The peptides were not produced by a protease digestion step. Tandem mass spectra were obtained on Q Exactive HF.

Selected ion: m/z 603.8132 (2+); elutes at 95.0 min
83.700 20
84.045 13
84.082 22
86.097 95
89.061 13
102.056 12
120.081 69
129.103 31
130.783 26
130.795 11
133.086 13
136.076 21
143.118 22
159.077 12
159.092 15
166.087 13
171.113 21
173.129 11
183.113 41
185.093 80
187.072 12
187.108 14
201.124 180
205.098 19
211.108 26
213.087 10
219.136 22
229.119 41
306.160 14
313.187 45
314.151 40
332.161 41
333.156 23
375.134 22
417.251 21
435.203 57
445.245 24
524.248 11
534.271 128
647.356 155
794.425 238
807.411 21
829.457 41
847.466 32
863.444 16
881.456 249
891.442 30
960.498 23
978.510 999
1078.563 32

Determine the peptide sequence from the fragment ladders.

At charge 2+, a precursor m/z of 603.8132 gives a neutral mass of 1205.612 Da.

y ions read from the C-terminal end; the starting point is water plus a proton (19.018):
y2 306.160: +287.142 = possibly M + R, or T + W (order not shown)
y3 435.203: +129.043 = E
y4 534.271: +99.068 = V
y5 647.356: +113.085 = L/I
y6 794.425: +147.069 = F
y7 881.456: +87.031 = S
y8 978.510: +97.054 = P
Interval from the last y ion to the full peptide (MH+): 228.11 = possibly D + L/I, or E + V, or M + P (order not shown)

So far the sequence reads <228.11>PSFLVE<287.142>, with masses in place of the unread parts. Mass does not tell L from I, so L stands for either.

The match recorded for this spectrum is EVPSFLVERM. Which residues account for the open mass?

EV accounts for the 228.11 gap (calc. 228.111).
RM accounts for the 287.142 gap (calc. 287.142).
Peptide mass: 1205.611 Da (calculated).

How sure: 99%
Assigned peaks: 84.045 is immonium E-H2O; 86.097 is immonium L/I; 102.056 is a1; 120.081 is immonium F; 185.093 is int. PS; 201.124 is a2; 211.108 is b2-H2O; 229.119 is b2; 306.160 is y2; 314.151 is int. PSF-H2O; 332.161 is int. PSF; 435.203 is y3; 445.245 is int. PSFL; 534.271 is y4; 647.356 is y5; 794.425 is y6; 863.444 is y7-H2O; 881.456 is y7; 960.498 is y8-H2O; 978.510 is y8